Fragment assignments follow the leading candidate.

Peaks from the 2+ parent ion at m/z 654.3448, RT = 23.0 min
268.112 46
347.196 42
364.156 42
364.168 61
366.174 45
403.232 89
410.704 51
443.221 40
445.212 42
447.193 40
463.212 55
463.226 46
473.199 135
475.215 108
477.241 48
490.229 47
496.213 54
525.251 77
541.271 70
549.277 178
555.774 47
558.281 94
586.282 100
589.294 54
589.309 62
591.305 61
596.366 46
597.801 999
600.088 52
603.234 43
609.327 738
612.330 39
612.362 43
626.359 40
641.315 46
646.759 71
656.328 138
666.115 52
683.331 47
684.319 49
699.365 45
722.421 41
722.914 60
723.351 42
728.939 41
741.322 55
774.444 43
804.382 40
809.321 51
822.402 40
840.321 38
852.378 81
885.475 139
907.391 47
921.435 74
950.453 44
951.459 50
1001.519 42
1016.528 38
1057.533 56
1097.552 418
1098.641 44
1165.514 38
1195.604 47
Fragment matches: 609.327 y(5); 722.421 y(6); 885.475 y(7); 1097.552 y(9); 549.277 y(9) 2+; 597.801 y(10) 2+; 586.282 b(5); 699.365 b(6); 589.294 y(10)-NH3 2+; 364.156 internal-PHE; 366.174 internal-HEV; 463.226 internal-PHEV; 473.199 internal-PPDY; 477.241 internal-IPHE; 683.331 internal-PPDYIP
Sequence: LPPDYIPHEVK 0.99
PTMs: none
Theoretical neutral mass: 1306.6921 Da
Explained intensity: 53%
Cleavages seen: 5 of 10
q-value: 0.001
Precursor neutral mass: 1306.675 Da

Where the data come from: Sample conditions: organism: Macaca fascicularis; material: sperm. The protease here was trypsin. Which instrument? timsTOF Pro.